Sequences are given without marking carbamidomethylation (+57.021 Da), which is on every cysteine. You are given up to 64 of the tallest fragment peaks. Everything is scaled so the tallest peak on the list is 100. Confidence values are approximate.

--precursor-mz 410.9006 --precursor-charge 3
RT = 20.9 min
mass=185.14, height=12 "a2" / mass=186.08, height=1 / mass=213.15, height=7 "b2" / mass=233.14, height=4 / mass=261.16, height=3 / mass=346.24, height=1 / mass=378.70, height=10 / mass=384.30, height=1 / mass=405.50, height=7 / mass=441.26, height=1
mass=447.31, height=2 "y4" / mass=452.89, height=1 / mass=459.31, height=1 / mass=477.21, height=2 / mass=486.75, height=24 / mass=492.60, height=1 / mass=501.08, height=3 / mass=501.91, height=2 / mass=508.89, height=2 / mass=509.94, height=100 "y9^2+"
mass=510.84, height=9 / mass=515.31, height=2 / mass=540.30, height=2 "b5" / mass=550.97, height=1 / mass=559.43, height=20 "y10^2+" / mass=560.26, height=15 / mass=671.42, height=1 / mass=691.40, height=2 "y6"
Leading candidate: LVNNVMLDGKK
How sure: 99%
Elemental formula: C53H95N15O16S | Theoretical neutral mass: 1229.6802 Da | Precursor mass error: -0.2 ppm | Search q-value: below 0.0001 | Species: Eubacterium limosum | Order taken from the database: N3-V5, M6-L7, D8-K11

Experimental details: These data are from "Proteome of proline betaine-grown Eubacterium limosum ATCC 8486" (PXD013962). Sample source (organism): Eubacterium limosum. Anaerobic cultures harvested at OD600 0.45; cryogrinding, RIPA and urea/thiourea lysis, TCA precipitation, trypsin digestion; 2D LC (high-pH C18, 8 fractions, then low-pH C18) on Orbitrap Fusion with CID/ETD ion-trap MS2. Sample conditions: strain: ATCC 8486; material: cells; medium: defined medium with 50 mM proline betaine; treatment: growth substrate proline betaine. The peptides come from proteins digested with trypsin. MS/MS acquired on Orbitrap Fusion. The fragment scans are low resolution (about ±0.5 m/z).